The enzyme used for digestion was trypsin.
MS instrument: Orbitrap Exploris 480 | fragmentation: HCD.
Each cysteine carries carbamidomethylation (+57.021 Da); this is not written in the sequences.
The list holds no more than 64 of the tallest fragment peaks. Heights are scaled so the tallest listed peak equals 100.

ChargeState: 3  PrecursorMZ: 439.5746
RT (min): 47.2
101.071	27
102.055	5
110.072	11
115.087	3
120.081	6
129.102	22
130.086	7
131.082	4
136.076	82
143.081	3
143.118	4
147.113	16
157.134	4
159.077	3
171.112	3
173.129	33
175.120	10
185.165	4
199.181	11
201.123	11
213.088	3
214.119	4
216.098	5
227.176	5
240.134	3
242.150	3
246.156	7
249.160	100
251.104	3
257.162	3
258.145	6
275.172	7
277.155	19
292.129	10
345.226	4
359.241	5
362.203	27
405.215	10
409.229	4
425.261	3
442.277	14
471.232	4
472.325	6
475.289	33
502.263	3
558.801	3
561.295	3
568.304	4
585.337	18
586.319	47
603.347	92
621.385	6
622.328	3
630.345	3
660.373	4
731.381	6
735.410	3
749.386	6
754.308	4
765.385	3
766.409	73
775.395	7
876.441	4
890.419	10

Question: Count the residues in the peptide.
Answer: 13 residues.

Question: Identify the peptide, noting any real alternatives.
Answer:
  TVLLDGDKEAAGK - firm

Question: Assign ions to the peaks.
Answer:
102.055	Imm-E
129.102	y1-H2O
130.086	y1-NH3
147.113	y1
173.129	a2
201.123	b2
257.162	y3-H2O
258.145	y3-NH3
275.172	y3
502.263	y10 2+
558.801	y11 2+
585.337	y6-H2O
586.319	y6-NH3
603.347	y6
775.395	y8
890.419	y9
Another precursor seems to contribute: LYQLSQK/2 at m/z 440.25, with b2 277.155, y3 362.203, b3 405.215, y4 475.289, y6 766.409